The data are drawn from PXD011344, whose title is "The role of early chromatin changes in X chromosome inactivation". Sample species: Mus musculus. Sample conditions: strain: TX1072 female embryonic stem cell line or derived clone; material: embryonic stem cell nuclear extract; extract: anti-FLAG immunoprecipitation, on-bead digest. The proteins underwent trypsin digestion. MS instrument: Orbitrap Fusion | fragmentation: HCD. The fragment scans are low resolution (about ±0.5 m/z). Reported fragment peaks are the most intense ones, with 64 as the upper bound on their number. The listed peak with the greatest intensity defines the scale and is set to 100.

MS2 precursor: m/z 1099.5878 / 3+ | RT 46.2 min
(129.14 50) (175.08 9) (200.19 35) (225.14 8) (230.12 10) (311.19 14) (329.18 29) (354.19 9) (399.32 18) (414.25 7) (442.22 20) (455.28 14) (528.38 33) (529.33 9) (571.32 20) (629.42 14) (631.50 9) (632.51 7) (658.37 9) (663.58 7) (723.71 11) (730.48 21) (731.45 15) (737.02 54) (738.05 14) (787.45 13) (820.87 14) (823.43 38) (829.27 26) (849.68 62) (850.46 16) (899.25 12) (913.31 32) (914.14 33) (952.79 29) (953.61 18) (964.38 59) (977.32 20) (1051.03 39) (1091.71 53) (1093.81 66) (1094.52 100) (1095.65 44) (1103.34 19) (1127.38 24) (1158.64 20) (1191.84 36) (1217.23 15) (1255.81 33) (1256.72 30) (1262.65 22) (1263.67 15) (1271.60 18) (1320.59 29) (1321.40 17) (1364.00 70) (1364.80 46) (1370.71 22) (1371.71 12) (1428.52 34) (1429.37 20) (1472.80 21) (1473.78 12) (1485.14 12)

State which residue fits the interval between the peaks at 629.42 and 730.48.
They sit 101.06 apart, and that matches threonine (T) (residue mass 101.05).

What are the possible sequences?
AKEIESEEQNLVTKGPAPLGTFQVTTPQRK
Match confidence: 0.99
Also possible: none in contention

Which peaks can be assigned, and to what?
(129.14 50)[y1-H2O+] (175.08 9)[none] (200.19 35)[b2+] (225.14 8)[none] (230.12 10)[none] (311.19 14)[b3-H2O+] (329.18 29)[b3+] (354.19 9)[none] (399.32 18)[none] (414.25 7)[none] (442.22 20)[b4+] (455.28 14)[none] (528.38 33)[y4+] (529.33 9)[y4+ 13C] (571.32 20)[b5+] (629.42 14)[y5+] (631.50 9)[none] (632.51 7)[none] (658.37 9)[b6+] (663.58 7)[none] (723.71 11)[none] (730.48 21)[y6+] (731.45 15)[none] (737.02 54)[none] (738.05 14)[none] (787.45 13)[b7+] (820.87 14)[none] (823.43 38)[b23+++] (829.27 26)[b15++ or y7+] (849.68 62)[y16++] (850.46 16)[none] (899.25 12)[none] (913.31 32)[b17++ or y17++] (914.14 33)[none] (952.79 29)[y26+++ or b18-H2O++] (953.61 18)[none] (964.38 59)[y18++] (977.32 20)[none] (1051.03 39)[b29+++] (1091.71 53)[none] (1093.81 66)[precursor-H2O+++] (1094.52 100)[none] (1095.65 44)[none] (1103.34 19)[none] (1127.38 24)[y21++] (1158.64 20)[b10+] (1191.84 36)[none] (1217.23 15)[none] (1255.81 33)[y23++] (1256.72 30)[none] (1262.65 22)[y11+] (1263.67 15)[y11+ 13C] (1271.60 18)[b11+] (1320.59 29)[y24++] (1321.40 17)[none] (1364.00 70)[y25++] (1364.80 46)[none] (1370.71 22)[b12+] (1371.71 12)[b12+ 13C] (1428.52 34)[y26++] (1429.37 20)[none] (1472.80 21)[y13+] (1473.78 12)[y13+ 13C] (1485.14 12)[y27++]

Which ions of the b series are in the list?
b2, b3, b4, b5, b6, b7, b10, b11, b12, b23 and b29.

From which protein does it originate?
Delta(14)-sterol reductase LBR (Lbr, Q3U9G9), residues 187 to 216.

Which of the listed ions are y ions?
y4, y5, y6, y11, y13, y16, y18, y21, y23, y24, y25, y26 and y27.

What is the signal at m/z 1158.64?
The peak at m/z 1158.64 is assigned to b10+, which represents the first 10 residues (AKEIESEEQN), charge 1+.